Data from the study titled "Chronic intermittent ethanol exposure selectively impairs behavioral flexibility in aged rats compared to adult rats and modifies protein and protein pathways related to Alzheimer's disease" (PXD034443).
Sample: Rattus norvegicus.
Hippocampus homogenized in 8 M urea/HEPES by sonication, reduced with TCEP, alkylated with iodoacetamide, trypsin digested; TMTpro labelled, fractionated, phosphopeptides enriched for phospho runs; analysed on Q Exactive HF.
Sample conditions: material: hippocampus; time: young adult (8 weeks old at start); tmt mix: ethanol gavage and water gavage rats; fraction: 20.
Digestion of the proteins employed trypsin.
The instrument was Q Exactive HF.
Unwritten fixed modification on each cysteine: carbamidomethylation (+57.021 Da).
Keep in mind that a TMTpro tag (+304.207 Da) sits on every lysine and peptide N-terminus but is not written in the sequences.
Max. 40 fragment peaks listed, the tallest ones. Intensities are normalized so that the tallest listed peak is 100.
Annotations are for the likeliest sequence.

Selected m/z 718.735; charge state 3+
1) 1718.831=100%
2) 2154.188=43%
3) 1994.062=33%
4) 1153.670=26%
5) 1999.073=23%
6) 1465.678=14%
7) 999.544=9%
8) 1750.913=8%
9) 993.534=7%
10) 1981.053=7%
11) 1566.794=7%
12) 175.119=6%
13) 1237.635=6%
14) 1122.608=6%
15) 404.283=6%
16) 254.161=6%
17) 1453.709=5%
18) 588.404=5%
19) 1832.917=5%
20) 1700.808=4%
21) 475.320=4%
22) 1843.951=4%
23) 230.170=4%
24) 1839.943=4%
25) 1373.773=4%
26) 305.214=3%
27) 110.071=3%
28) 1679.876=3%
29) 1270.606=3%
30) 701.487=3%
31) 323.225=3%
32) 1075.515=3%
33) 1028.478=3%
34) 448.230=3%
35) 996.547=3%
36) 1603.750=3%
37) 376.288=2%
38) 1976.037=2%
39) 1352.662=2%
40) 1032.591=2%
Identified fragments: 2154.19 precursor, 1750.91 y12, 1566.79 y10, 175.12 y1, 1237.64 y7, 1122.61 y6, 404.28 b1, 1453.71 y9, 588.40 b3, 475.32 b2, 305.21 intact tag, 1679.88 y11, 701.49 b4, 376.29 a1, 1352.66 y8, 1032.59 b7
Leading candidate: VAILTDDEEEQKR
Probability correct: 99%
Competing matches: none found
Mods: only the fixed ones
Formula: C80[13C]14H158N20[15N]4O32
Calculated mass: 2153.1825 Da
Explained intensity: 29%
Protein: Major facilitator superfamily domain-containing protein 6 (Mfsd6, A6INV8)
Species: Rattus norvegicus
Precursor neutral mass: 2153.183 Da